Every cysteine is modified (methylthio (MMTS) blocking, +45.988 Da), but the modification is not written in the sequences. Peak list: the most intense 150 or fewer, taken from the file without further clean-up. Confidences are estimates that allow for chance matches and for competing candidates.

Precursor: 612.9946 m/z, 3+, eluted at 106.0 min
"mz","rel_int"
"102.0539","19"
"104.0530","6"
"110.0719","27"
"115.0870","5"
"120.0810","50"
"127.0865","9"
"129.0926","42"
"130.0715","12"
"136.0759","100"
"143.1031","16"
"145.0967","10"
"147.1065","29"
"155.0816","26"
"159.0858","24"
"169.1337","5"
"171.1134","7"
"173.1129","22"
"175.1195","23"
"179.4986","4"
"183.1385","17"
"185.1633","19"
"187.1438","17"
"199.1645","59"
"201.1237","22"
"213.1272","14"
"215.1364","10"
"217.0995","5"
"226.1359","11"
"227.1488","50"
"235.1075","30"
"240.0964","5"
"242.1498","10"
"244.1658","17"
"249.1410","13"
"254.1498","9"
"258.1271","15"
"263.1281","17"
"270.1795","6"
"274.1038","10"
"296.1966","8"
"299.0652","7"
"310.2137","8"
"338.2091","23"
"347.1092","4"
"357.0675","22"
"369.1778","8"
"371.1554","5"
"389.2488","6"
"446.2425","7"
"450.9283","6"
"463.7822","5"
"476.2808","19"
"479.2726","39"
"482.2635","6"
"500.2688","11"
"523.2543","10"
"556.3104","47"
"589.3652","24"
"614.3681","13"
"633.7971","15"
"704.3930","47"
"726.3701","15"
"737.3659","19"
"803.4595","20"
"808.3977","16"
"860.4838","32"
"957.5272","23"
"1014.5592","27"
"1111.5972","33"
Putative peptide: LLSADPEPGPGVDLSTLR
Estimated probability: 0.99
Could also be: nothing close
Modifications: none
Chemical formula: C80H133N21O28
Precursor error: -0.5 ppm
Bonds covered: 11 of 17
Protein match: Cathelicidin-2 (CATHL2, Q2IAL7)
Residues: 47-64
Neutral mass: 1835.962 Da
Marked peaks:
| m/z | ion |
|---|---|
| 102.0539 | E immonium |
| 175.1195 | y1+ |
| 254.1498 | internal PGV |
| 274.1038 | internal SAD |
| 296.1966 | b3-H2O+ |
| 369.1778 | internal PGVD |
| 371.1554 | internal SADP |
| 389.2488 | y3+ |
| 476.2808 | y4+ |
| 479.2726 | y9++ |
| 482.2635 | b5-H2O+ |
| 500.2688 | b5+ |
| 556.3104 | y11++ |
| 589.3652 | y5+ |
| 704.3930 | y6+ |
| 726.3701 | b7+ |
| 803.4595 | y7+ |
| 860.4838 | y8+ |
| 957.5272 | y9+ |
| 1014.5592 | y10+ |
| 1111.5972 | y11+ |

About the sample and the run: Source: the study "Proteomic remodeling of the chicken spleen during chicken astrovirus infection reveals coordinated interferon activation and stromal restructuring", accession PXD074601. The biological material was derived from Gallus gallus. Experimental condition: strain: specific-pathogen-free White Leghorn; material: spleen; time: 4 days post-infection. enzyme=trypsin. MS instrument: Q Exactive.